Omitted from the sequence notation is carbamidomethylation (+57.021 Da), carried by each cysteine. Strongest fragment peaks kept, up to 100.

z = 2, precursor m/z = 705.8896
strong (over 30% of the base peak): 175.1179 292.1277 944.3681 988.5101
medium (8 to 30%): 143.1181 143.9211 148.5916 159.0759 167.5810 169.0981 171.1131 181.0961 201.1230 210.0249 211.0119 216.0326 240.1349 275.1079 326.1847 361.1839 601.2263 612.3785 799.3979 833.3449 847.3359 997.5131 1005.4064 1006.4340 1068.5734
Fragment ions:
- a2, 143.12
- b2, 171.11
- y1, 175.12
- internal APA, 240.13
- y3-17, 326.18
- y6, 612.38
- b7, 799.40
- b9, 997.51
- b10, 1068.57
Candidates, best first: {"VAEDRVEVVAPAR": "probable, 90%"}
PTMs: none; Calculated monoisotopic mass: 1409.7627 Da; Error: +1.4 ppm; Cleavages seen: 5 of 12; Precursor neutral mass: 1409.765 Da

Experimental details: organism=Mycobacterium tuberculosis. Experimental condition: material: cells; medium: Middlebrook 7H9 with OADC; extract: whole-cell lysate, in-gel trypsin digest. For digestion, trypsin was used. MS used: Q Exactive.